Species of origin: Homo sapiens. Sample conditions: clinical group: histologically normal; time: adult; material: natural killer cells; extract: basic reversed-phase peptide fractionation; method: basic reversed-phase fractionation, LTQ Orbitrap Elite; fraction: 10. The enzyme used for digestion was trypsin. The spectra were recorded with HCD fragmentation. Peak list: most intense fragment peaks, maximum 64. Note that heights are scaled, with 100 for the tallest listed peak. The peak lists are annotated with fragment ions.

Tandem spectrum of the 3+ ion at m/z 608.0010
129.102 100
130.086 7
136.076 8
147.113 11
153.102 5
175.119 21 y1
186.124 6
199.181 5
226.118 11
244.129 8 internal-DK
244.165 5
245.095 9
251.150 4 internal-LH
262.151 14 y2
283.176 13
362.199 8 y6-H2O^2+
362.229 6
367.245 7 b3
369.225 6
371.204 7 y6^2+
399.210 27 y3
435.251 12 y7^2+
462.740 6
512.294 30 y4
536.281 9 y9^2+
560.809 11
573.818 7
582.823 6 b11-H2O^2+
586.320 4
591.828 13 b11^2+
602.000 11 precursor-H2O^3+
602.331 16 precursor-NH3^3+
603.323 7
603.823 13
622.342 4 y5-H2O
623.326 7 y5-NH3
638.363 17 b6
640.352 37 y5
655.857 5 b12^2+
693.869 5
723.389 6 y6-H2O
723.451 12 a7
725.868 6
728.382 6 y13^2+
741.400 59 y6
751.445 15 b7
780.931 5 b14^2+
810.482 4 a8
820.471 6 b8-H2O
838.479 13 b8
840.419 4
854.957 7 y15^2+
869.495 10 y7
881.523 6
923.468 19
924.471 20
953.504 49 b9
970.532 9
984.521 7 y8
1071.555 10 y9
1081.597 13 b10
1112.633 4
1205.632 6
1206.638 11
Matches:
1. LPRPSSLSDKTQLHSR	very strong
Modified residues: none | Elemental formula: C77H132N26O25 | Calculated mass: 1820.9857 Da | Mass error: -2.5 ppm | From protein: Fermitin family homolog 3 (FERMT3, Q86UX7) | Position in protein: 213-228